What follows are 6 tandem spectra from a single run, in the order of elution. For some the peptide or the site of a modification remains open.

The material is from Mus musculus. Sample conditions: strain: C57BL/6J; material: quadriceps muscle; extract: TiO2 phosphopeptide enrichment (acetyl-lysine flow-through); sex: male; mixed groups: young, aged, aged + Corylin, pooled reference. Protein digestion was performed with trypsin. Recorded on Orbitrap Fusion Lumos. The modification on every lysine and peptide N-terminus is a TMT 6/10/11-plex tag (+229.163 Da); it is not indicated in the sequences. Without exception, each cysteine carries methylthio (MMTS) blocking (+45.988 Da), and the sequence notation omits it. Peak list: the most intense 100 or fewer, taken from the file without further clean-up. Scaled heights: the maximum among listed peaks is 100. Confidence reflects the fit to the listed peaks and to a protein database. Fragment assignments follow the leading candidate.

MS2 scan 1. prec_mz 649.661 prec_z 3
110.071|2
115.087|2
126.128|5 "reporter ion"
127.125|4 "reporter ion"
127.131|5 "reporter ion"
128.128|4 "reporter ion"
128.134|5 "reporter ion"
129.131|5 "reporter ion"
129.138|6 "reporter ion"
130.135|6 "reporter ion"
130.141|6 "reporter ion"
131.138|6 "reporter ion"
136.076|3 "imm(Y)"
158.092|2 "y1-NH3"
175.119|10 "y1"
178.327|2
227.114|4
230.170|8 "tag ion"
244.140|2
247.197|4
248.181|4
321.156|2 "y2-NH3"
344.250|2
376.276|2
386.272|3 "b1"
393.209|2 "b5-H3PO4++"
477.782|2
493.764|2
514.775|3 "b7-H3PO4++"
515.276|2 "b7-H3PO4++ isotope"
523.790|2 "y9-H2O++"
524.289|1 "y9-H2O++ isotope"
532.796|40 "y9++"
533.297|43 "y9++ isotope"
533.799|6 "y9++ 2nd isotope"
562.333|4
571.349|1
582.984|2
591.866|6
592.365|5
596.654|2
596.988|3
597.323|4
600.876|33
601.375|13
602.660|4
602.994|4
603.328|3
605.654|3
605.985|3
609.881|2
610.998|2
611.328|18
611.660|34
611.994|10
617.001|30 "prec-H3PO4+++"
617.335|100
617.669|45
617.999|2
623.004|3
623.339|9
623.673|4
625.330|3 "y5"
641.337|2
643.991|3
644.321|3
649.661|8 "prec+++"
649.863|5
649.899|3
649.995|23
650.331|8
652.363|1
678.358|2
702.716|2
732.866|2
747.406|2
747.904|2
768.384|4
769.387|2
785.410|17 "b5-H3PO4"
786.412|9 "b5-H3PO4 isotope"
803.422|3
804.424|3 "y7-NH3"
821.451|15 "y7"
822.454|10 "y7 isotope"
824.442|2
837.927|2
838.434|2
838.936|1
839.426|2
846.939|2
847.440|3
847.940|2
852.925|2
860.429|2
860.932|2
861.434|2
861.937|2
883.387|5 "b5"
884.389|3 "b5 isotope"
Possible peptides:
* RNS(ph)TDSRPVSVTYR (fairly confident, 95%)
PTMs: phosphorylation on S3
Chemical formula: C75[13C]4H133N25[15N]O29P
Theoretical neutral mass: 1945.9574 Da

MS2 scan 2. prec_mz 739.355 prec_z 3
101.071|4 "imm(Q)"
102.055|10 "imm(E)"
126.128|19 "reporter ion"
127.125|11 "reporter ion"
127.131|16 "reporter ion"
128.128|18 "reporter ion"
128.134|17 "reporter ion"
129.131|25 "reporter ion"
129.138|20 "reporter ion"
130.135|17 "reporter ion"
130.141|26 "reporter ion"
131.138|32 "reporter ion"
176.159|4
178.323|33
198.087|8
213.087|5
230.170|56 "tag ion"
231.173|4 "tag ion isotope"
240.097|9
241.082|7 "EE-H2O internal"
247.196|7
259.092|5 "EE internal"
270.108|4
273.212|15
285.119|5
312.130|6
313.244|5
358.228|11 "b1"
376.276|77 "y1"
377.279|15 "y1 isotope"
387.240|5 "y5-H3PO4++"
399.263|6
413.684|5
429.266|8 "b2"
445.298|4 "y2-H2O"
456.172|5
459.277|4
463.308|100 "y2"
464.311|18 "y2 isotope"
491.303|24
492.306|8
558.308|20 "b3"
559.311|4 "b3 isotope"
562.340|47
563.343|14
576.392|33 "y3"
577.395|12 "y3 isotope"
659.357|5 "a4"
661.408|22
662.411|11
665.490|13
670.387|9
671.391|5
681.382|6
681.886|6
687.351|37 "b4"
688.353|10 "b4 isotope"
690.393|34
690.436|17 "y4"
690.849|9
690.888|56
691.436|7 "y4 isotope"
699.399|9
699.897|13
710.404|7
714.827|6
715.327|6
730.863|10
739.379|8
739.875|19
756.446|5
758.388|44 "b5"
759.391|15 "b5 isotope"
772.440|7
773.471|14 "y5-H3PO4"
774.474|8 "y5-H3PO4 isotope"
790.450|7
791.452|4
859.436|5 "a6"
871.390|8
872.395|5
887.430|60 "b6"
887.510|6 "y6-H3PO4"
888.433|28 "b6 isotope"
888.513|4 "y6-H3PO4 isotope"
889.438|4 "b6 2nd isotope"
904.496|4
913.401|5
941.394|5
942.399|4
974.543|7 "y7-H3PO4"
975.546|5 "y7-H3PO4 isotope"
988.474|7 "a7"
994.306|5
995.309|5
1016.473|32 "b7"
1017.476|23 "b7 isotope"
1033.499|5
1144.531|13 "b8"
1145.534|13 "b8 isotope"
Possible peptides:
* QAEEAEEQSNT(ph)NLSK (confident, 98%)
PTMs: phosphorylation on T11
Chemical formula: C82[13C]8H149N22[15N]2O38P
Theoretical neutral mass: 2215.0411 Da

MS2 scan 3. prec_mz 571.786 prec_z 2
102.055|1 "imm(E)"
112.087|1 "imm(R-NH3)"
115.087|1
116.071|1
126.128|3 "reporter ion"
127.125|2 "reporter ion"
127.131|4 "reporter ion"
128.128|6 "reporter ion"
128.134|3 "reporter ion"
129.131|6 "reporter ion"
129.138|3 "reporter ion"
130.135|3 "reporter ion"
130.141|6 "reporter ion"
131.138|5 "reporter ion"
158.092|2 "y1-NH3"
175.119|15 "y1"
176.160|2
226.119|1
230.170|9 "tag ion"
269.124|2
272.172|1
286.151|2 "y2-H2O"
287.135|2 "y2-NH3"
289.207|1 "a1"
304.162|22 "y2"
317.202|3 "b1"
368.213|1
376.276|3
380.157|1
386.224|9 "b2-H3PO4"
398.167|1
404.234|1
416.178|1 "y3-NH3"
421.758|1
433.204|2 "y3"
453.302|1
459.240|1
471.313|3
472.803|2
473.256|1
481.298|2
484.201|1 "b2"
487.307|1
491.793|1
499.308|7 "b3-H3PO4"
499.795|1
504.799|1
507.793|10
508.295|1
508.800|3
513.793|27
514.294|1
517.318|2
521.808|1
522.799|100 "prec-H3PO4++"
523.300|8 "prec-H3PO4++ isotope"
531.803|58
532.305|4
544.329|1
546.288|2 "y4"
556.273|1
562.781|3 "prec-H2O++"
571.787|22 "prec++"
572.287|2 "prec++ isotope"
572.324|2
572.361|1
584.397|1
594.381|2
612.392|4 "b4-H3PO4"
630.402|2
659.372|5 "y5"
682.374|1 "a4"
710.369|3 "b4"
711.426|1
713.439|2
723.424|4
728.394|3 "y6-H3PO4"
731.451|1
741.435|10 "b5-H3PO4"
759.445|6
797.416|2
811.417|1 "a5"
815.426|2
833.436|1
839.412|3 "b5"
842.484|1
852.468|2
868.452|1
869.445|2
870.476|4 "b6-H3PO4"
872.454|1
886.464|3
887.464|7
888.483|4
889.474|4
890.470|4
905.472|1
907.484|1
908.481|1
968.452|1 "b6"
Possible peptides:
* SS(ph)ILEER (confident, 98%)
PTMs: phosphorylation on S2
Chemical formula: C42[13C]4H81N11[15N]O19P
Theoretical neutral mass: 1141.5583 Da

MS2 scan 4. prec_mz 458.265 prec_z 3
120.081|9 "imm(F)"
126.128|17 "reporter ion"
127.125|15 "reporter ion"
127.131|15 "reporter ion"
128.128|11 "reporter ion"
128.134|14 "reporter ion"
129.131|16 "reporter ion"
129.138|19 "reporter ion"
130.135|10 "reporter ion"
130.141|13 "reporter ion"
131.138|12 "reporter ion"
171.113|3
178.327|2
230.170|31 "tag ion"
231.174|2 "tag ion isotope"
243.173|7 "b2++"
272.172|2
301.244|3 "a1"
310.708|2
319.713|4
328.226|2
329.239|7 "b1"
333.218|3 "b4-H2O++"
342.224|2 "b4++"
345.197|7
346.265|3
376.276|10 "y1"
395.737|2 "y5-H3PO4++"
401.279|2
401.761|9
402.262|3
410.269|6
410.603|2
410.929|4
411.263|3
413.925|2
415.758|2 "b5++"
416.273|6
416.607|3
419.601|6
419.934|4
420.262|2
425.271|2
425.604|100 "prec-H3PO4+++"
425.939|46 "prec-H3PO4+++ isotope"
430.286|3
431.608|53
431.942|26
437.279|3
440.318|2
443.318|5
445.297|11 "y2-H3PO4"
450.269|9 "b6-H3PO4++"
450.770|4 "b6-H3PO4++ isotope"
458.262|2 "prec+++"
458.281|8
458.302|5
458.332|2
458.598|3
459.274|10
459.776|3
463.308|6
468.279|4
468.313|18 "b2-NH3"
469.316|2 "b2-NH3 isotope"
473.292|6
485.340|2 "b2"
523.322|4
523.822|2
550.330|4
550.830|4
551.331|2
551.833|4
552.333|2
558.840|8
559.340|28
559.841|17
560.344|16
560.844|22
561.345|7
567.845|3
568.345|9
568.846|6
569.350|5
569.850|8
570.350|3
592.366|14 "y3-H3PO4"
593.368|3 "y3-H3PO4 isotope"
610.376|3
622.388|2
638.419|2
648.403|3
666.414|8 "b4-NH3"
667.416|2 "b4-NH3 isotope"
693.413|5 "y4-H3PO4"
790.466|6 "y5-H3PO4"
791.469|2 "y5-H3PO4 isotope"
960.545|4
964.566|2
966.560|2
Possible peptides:
* VRPTFS(ph)K (leaning, 70%)
* VRPT(ph)FSK (doubtful, 25%)
The peaks do not settle the modification site.

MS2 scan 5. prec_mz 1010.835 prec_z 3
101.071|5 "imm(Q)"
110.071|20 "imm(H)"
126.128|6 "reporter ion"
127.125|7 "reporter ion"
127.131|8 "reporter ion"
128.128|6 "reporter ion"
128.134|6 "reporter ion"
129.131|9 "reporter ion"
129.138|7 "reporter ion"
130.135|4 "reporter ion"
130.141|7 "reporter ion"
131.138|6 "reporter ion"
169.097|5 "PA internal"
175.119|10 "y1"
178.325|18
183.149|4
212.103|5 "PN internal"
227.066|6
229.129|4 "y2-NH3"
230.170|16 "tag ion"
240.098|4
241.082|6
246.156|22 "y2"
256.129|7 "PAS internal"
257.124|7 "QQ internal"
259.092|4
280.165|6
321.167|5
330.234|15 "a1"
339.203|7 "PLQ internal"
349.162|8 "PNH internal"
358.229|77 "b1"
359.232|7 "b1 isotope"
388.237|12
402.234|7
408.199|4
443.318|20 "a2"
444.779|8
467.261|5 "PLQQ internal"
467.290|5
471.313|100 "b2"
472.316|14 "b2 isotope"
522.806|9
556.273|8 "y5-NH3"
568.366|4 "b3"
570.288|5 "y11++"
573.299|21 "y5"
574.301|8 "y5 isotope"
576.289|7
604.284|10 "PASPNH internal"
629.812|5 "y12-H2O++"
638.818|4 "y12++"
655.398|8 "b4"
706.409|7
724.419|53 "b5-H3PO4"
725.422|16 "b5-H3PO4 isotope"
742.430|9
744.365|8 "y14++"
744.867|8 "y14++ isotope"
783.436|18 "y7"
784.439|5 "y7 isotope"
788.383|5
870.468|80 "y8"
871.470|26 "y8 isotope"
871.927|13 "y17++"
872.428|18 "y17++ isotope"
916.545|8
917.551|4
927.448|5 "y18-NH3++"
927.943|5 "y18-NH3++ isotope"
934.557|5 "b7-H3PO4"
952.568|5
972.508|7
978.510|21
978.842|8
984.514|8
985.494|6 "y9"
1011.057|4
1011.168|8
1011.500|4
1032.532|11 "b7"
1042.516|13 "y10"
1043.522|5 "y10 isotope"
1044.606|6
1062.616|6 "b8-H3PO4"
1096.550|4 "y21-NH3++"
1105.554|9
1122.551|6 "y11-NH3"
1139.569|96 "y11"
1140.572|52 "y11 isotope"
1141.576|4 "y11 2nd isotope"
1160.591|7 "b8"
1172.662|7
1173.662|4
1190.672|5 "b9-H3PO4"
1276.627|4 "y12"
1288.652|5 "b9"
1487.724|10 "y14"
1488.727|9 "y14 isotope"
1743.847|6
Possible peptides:
* QIPSS(ph)PLQQPASPNHPGDSPLPTEAR (confident, 98%)
PTMs: phosphorylation on S5
Chemical formula: C125[13C]4H206N36[15N]O45P
Theoretical neutral mass: 3029.4811 Da

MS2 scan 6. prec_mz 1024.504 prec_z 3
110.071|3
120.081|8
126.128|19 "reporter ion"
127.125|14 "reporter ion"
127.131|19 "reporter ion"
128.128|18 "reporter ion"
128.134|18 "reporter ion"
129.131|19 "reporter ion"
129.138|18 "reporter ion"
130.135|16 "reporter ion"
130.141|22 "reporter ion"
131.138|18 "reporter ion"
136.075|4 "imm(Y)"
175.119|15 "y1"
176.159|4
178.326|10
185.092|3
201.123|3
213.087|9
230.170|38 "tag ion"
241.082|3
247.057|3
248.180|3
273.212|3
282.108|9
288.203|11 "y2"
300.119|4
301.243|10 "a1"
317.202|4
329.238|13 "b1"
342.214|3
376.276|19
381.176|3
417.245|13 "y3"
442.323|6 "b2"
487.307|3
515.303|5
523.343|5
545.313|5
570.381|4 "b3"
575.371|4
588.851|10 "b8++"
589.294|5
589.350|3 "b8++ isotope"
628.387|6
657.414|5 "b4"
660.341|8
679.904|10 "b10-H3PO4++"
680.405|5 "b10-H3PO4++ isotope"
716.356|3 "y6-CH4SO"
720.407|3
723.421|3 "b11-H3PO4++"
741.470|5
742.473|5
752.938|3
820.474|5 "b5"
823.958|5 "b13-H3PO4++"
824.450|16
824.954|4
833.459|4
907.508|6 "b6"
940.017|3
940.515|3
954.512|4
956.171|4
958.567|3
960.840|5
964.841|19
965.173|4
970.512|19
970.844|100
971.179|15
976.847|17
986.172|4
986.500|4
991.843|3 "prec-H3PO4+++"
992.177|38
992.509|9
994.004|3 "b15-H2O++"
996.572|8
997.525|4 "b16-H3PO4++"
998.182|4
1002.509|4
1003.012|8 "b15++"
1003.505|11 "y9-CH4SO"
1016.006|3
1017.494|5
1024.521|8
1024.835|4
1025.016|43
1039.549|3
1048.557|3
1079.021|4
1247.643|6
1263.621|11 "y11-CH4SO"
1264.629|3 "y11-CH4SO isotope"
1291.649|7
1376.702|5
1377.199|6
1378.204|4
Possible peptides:
* VIQSYSIRIS(ph)SSNPYSTVTM(ox)DELR (fairly confident, 85%)
* VIQSYSIRISS(ph)SNPYSTVTM(ox)DELR (doubtful, 10%)
The peaks do not settle the modification site.
PTMs: phosphorylation on S10 and oxidation on M20
Chemical formula: C126[13C]4H213N33[15N]O47PS
Theoretical neutral mass: 3070.4885 Da